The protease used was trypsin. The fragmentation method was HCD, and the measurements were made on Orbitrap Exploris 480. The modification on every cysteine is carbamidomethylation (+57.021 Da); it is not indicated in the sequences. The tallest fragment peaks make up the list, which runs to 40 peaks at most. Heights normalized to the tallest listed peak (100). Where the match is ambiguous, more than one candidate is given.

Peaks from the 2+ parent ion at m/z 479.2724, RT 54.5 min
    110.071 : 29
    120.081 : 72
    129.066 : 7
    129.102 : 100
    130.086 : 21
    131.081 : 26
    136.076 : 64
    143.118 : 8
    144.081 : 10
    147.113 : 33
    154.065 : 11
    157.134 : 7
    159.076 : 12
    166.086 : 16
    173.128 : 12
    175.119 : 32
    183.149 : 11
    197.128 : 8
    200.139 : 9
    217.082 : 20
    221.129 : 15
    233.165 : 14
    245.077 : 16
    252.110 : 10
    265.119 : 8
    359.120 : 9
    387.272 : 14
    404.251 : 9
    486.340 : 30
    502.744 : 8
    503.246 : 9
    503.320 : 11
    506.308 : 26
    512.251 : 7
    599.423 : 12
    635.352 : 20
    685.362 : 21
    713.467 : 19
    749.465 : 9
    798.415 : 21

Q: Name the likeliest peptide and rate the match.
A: DENIVLVR
Assignment confidence: 99%

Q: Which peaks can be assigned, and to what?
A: y1 = 175.119; a2 = 217.082; b2 = 245.077; b3 = 359.120; y3 = 387.272; y4 = 486.340; y5 = 599.423; y6 = 713.467